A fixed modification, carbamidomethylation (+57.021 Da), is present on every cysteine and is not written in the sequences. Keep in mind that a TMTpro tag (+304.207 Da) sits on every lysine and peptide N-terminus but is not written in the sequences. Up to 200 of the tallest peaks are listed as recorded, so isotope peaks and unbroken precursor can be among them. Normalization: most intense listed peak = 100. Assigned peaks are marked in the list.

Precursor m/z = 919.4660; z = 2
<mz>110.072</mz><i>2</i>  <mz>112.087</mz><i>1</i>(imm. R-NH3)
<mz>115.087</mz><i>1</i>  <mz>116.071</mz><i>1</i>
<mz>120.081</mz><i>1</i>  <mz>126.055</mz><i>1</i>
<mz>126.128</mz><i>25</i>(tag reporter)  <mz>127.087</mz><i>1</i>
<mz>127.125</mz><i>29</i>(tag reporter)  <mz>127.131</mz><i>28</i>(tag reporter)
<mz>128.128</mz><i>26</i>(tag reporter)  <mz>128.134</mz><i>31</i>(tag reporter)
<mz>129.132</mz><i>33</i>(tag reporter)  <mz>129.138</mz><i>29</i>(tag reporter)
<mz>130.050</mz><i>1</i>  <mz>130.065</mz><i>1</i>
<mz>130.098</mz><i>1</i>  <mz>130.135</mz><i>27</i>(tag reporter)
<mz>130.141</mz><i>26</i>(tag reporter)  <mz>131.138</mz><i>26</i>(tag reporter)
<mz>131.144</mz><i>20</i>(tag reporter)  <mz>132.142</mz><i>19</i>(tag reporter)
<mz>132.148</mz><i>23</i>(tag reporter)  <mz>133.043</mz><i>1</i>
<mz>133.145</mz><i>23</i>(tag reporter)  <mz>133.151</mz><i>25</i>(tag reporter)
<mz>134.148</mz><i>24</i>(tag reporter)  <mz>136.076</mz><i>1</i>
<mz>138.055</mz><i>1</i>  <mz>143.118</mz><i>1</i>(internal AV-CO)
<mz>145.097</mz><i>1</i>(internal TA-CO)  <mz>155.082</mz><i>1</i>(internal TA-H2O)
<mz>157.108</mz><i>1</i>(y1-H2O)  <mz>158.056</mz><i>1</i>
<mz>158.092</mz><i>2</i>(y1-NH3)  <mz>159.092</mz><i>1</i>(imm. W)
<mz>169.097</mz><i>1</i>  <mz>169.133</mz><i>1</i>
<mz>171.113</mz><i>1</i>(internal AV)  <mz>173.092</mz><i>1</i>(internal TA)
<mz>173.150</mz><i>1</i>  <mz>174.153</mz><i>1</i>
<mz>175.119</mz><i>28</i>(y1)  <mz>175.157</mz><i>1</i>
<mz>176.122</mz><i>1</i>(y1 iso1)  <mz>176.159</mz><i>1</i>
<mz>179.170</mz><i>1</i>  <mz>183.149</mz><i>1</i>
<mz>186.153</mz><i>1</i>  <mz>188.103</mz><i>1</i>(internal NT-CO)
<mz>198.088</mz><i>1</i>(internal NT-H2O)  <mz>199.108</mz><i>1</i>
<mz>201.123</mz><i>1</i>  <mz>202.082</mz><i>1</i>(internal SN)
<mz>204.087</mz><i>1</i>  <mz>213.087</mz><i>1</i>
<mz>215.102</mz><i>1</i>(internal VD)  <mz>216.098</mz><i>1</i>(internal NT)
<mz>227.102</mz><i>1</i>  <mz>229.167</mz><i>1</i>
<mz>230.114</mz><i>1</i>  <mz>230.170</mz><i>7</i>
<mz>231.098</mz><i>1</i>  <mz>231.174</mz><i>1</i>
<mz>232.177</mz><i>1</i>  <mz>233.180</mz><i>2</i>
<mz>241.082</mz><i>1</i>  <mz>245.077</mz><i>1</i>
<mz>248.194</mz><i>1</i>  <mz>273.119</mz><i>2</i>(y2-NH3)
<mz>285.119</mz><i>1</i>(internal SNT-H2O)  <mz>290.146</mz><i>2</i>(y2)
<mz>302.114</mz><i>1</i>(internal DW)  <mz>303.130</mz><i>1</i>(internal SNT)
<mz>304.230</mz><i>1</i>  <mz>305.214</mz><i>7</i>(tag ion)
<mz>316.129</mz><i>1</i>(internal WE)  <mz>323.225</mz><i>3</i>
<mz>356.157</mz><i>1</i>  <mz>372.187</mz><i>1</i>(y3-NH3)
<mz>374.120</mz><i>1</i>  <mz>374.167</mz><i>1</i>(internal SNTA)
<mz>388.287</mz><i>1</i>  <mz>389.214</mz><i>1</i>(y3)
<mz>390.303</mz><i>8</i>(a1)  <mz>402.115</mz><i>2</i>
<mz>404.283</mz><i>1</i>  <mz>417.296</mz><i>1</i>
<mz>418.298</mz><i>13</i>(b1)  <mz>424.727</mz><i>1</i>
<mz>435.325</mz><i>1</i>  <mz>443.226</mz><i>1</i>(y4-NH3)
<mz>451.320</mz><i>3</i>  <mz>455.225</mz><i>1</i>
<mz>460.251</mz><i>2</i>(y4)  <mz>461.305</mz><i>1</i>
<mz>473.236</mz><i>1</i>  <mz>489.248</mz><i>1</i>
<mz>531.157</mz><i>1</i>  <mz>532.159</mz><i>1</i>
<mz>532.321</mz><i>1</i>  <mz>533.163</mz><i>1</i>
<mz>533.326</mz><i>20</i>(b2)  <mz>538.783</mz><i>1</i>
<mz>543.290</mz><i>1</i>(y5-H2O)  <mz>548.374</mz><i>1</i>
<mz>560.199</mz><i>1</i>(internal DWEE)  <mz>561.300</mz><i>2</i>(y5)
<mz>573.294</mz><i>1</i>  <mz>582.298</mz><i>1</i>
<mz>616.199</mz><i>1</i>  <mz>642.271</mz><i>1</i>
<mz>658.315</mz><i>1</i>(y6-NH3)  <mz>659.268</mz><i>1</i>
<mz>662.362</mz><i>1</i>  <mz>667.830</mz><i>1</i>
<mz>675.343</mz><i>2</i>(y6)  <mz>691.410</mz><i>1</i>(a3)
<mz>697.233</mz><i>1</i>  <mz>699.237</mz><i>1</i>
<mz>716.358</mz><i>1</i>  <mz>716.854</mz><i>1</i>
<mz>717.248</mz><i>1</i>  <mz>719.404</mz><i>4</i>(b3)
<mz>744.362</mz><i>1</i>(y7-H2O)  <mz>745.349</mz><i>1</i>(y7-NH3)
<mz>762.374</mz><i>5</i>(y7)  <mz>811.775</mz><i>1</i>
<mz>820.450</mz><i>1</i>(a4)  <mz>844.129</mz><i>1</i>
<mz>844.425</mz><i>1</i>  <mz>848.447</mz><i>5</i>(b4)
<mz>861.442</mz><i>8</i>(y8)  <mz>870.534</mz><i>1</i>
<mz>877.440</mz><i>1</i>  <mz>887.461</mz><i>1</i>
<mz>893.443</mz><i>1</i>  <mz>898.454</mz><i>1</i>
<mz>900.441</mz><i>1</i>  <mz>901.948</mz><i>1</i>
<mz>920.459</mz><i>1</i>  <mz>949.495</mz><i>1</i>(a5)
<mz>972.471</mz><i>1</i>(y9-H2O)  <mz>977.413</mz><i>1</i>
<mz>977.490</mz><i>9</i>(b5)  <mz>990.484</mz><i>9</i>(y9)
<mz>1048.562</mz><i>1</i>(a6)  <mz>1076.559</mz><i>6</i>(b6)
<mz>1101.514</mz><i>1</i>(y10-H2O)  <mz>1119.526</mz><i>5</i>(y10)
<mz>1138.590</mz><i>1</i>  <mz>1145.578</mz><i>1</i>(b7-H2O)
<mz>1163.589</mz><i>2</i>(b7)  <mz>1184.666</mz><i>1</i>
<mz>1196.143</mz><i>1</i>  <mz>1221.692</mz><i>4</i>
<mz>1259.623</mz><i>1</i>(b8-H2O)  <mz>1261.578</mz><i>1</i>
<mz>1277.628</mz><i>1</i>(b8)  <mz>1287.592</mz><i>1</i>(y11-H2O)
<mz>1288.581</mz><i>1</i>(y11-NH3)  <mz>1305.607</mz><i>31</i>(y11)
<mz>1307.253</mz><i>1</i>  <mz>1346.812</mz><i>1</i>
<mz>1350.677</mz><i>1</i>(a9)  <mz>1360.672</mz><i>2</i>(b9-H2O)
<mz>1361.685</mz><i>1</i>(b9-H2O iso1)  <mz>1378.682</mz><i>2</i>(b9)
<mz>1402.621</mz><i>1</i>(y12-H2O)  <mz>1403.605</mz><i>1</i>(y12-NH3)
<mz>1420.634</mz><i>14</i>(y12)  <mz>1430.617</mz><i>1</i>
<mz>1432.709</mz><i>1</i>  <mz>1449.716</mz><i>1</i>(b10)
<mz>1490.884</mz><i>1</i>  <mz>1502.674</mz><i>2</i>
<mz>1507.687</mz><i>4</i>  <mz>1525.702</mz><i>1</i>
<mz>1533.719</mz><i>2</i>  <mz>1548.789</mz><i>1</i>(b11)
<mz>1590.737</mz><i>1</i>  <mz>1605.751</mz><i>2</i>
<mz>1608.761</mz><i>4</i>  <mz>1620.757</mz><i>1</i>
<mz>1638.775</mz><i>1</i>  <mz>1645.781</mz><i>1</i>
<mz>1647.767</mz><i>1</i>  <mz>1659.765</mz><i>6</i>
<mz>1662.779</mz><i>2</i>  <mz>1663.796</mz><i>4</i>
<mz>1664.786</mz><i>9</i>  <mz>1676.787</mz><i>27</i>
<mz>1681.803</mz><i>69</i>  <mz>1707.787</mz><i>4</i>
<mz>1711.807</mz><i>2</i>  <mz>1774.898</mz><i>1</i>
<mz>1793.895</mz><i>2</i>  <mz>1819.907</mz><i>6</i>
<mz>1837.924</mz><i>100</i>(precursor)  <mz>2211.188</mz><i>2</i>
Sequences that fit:
1. IDWEEVSNTAVDR	almost certain
Modified residues: only the fixed ones
Calculated mass: 1836.9178 Da
Mass error: -0.2 ppm
Bond coverage: 12 of 12
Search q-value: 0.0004
Observed mass: 1836.917 Da
Order not shown by the fragments: none

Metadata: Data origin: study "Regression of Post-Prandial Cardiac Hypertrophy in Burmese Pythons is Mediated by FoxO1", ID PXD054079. The sample is from Python bivittatus. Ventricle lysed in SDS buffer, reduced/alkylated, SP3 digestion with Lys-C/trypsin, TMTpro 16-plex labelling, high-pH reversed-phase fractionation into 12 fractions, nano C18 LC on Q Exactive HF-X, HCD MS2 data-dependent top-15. Sample details: material: heart ventricle tissue; mixed: pooled feeding timepoints (TMT multiplex). The digestion used trypsin. MS instrument: Q Exactive HF-X. Multiply charged fragments may be listed at their singly charged m/z, since the data were charge-deconvoluted.